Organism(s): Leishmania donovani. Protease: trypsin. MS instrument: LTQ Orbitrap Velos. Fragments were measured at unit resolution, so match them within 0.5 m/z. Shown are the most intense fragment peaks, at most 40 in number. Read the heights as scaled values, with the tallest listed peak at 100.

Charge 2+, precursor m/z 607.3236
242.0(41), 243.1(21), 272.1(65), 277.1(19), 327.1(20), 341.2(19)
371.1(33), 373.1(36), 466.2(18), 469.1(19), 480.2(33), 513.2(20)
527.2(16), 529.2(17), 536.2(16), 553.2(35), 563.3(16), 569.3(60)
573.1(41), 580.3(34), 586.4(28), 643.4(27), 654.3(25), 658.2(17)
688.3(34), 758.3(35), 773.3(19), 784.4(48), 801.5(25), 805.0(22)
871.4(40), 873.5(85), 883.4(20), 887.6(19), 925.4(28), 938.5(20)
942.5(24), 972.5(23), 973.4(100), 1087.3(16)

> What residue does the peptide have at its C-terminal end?
R, arginine.

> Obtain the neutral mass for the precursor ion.
The expression (m/z − 1.00728) × 2 evaluates to 1212.633 Da.

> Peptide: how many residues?
10 residues long.

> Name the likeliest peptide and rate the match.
{"LQVWSNDVPR": "99%"}

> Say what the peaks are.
{"b2": 242.0, "y2": 272.1, "b3": 341.2, "y3": 371.1, "y4-NH3": 469.1, "b4": 527.2, "y7": 873.5, "b8-NH3": 925.4, "b8": 942.5, "y8": 972.5}

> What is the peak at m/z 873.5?
m/z 873.5 is assigned as y7, that is, the last 7 residues (WSNDVPR), charge 1+.